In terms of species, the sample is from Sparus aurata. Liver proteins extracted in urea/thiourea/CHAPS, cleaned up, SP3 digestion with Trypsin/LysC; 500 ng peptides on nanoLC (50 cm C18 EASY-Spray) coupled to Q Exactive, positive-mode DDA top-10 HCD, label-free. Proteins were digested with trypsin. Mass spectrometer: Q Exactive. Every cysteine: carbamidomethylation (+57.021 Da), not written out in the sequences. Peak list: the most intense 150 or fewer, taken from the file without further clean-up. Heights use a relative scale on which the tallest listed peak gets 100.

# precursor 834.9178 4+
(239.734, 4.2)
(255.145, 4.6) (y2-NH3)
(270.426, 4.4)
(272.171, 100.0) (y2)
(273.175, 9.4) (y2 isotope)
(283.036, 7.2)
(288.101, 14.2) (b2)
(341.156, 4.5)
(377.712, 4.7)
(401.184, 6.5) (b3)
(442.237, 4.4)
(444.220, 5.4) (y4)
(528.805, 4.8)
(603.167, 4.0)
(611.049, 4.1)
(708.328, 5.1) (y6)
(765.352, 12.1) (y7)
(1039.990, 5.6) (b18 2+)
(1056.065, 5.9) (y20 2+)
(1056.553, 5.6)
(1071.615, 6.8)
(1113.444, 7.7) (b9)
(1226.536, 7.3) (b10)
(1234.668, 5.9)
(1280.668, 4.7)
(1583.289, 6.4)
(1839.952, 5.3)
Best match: [Acetyl]-MNLTAENHCIPLSDGNRIPLLGLGTYGDPR
ID confidence: 0.90
PTMs: acetylation on the N-terminus
Chemical formula: C143H230N42O46S2
Mass error: +0.9 ppm
Share of listed intensity explained: 71%
Backbone bonds with an ion: 9 of 29
Protein match: NADP-dependent oxidoreductase domain-containing protein (LOC115587196, A0A671YVG5)
Protein's organism: Sparus aurata
Observed mass: 3335.642 Da